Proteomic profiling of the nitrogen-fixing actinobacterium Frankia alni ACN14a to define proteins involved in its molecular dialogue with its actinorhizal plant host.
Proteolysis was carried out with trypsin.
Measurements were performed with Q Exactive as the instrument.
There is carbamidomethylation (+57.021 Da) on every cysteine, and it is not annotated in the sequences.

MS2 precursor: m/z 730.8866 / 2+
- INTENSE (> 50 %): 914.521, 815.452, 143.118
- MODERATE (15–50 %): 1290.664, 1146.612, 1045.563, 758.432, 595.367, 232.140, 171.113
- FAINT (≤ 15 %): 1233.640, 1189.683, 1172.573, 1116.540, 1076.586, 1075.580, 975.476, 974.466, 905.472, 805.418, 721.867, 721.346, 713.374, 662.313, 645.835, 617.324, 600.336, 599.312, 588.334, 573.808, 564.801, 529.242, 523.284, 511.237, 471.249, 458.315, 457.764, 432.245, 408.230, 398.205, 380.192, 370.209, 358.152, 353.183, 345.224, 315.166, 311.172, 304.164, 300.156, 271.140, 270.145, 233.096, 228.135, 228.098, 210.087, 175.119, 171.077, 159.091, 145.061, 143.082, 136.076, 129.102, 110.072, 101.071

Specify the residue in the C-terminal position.
That is arginine (R).

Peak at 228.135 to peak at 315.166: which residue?
Subtraction gives 87.031, which matches the residue mass of serine (S) (87.032).

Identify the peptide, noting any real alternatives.
GLGSTMVGYHLIGR (prob. 0.99)

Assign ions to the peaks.
m/z 175.119: y1 +R
m/z 232.140: y2 +G
m/z 345.224: y3 +I
m/z 595.367: y5 +HL
m/z 758.432: y6 +Y
m/z 815.452: y7 +G
m/z 408.230: y7(2+)
m/z 914.521: y8 +V
m/z 457.764: y8(2+)
m/z 1045.563: y9 +M
m/z 523.284: y9(2+)
m/z 1146.612: y10 +T
m/z 573.808: y10(2+)
m/z 1233.640: y11 +S
m/z 617.324: y11(2+)
m/z 1290.664: y12 +G
m/z 645.835: y12(2+)
m/z 171.113: b2 +GL
m/z 228.135: b3 +G
m/z 315.166: b4 +S
m/z 564.801: y10-H2O(2+)
m/z 398.205: b5-H2O
m/z 529.242: b6-H2O
m/z 143.118: a2
m/z 145.061: int. GS
m/z 233.096: int. TM
m/z 358.152: int. GYH
m/z 110.072: immonium H
m/z 136.076: immonium Y

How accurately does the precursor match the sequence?
Error in ppm: -1.3 (calculated m/z 730.8876).